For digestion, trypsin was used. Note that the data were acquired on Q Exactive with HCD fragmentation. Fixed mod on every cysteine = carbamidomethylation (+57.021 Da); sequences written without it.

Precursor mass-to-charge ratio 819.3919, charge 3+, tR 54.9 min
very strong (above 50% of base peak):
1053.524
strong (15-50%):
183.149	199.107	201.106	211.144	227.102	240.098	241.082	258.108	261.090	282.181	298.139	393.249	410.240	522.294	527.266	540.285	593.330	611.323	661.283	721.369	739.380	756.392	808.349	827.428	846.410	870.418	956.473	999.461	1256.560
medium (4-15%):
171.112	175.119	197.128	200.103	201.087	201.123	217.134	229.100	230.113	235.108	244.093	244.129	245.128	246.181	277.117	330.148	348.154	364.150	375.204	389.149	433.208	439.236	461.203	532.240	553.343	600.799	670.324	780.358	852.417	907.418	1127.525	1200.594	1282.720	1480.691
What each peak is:
ion	m/z
y8	956.473
y9 +P	1053.524
y9(2+)	527.266
y10 +F	1200.594
y10(2+)	600.799
b2 +TP	199.107
b3 +M	330.148
b5 +PI	540.285
b6 +A	611.323
b7 +Q	739.380
b8 +M	870.418
b9 +E	999.461
b10 +Q	1127.525
b11 +E	1256.560
b7-18	721.369
b8-18	852.417
a2	171.112
internal PIA	282.181
internal AEF	348.154
internal YAE	364.150
internal QME	389.149
internal PIAQ	410.240
internal PMPI	439.236
internal PIAQME	670.324
Sequences that fit:
#1 TPMPIAQMEQEFPDAYAEFIK [99%]
Modifications: none | Error: +4.0 ppm | Bonds covered: 11 of 20 | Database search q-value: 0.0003 | Measured neutral mass: 2455.154 Da